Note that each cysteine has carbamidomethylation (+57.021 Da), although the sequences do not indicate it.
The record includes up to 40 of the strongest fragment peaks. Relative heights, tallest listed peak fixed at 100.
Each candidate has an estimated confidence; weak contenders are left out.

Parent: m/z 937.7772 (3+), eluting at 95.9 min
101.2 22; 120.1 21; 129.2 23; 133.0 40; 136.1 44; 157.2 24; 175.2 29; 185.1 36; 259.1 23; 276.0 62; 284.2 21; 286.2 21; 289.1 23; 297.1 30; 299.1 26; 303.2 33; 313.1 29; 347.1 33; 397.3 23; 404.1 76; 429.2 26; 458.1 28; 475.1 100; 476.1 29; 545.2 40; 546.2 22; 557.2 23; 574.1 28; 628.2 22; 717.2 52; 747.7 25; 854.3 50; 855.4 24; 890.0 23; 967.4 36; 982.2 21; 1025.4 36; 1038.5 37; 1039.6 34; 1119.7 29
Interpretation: DCQAVCDALNAVGQSALALHGDLEQR
Match confidence: very high
Next best: none found
Modified residues: only the fixed ones
Chemical formula: C114H187N37O42S2
Precursor error: +0.8 ppm
Cleavages seen: 14 of 25
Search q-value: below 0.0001
Measured neutral mass: 2810.310 Da
Ion assignments: 175.2 y1; 303.2 y2; 545.2 y4; 717.2 y6; 854.3 y7; 967.4 y8; 1038.5 y9; 747.7 y14²⁺; 890.0 y17²⁺; 982.2 y19²⁺; 1119.7 y21²⁺; 276.0 b2; 404.1 b3; 475.1 b4; 574.1 b5; 458.1 b4-NH3; 557.2 b5-NH3; 476.1 b4+i; 855.4 y7+i

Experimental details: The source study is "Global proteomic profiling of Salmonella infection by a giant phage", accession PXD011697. Species of origin: Salmonella phage SPN3US. The sample: material: cells; medium: M9CA medium with glucose. The peptides come from proteins digested with trypsin. MS used: Orbitrap Fusion Lumos. Fragment tolerance: 0.5 m/z.